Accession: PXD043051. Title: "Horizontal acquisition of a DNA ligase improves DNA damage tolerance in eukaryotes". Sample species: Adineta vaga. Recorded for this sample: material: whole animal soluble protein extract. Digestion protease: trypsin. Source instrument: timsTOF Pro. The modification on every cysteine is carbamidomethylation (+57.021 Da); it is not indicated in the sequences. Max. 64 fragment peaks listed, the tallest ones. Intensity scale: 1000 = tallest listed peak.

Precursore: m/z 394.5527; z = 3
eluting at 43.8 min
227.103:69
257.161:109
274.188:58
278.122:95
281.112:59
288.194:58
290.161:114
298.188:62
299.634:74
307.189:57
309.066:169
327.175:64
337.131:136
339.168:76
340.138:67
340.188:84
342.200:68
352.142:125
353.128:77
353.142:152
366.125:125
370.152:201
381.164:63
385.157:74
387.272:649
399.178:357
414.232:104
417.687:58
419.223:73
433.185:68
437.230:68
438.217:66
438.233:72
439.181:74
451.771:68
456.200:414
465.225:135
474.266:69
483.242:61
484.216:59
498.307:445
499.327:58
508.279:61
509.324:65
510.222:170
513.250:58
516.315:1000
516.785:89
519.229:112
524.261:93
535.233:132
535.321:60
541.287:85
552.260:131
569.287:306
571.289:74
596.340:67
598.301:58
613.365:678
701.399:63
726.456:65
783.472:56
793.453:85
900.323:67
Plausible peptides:
- NFHGLPELVR (0.99)
Chemical formula: C54H84N16O14 | Monoisotopic mass: 1180.6353 Da | Error: +0.8 ppm | Bonds covered: 6 of 9 | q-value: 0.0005 | Measured neutral mass: 1180.636 Da | Order taken from the database: N1-H3, V9-R10
Fragment assignments: 227.103 -> int PE, 257.161 -> y2-NH3, 274.188 -> y2, 307.189 -> y5(2+), 340.188 -> int LPE, 342.200 -> int ELV, 381.164 -> b3-H2O, 387.272 -> y3, 399.178 -> b3, 451.771 -> y8-H2O(2+), 456.200 -> b4, 498.307 -> y4-H2O, 516.315 -> y4, 541.287 -> a5, 552.260 -> b5-NH3, 569.287 -> b5, 596.340 -> y5-NH3, 613.365 -> y5, 726.456 -> y6, 783.472 -> y7